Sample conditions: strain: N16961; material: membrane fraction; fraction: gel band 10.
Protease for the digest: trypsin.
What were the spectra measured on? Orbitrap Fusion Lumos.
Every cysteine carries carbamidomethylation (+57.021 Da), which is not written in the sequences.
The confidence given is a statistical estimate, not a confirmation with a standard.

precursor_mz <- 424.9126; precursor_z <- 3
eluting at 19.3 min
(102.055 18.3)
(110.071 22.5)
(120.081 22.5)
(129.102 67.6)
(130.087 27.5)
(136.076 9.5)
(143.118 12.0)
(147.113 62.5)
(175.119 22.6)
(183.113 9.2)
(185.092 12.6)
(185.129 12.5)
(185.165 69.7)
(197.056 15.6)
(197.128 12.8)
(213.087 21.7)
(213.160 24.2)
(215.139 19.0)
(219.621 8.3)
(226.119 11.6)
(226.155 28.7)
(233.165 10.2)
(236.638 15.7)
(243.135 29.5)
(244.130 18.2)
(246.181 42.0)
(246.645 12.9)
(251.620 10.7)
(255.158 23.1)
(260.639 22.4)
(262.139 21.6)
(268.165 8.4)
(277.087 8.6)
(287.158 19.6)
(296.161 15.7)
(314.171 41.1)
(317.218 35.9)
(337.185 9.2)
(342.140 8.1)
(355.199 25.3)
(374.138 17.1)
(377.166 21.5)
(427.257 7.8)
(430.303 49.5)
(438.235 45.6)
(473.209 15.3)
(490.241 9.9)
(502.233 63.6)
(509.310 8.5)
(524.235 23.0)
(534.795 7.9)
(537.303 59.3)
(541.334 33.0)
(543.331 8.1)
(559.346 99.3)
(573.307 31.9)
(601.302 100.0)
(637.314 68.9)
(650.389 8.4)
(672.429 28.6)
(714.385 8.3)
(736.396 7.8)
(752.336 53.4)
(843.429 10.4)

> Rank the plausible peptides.
KPEM[Oxidation]VLELAVK
Assignment confidence: 99%

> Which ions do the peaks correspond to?
ion	m/z
E immonium	102.06
y1-H2O	129.10
y1-NH3	130.09
y1	147.11
b2	226.16
y2	246.18
b4 2+	251.62
int(ELA-H2O)	296.16
int(ELA)	314.17
y3	317.22
b3-H2O	337.19
b3	355.20
int(PEM[Oxidation])	374.14
int(LELA)	427.26
y4	430.30
b4-CH4SO	438.24
int(PEM[Oxidation]V)	473.21
b4	502.23
b5-CH4SO	537.30
y5-H2O	541.33
y5	559.35
a5	573.31
b5	601.30
b6-CH4SO	650.39
y6	672.43
b6	714.39
b7	843.43

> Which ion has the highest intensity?
It is b5 at m/z 601.302: the first 5 residues (KPEMV), charge 1+.

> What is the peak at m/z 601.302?
m/z 601.302 is labelled b5, which refers to the first 5 residues (KPEMV), charge 1+.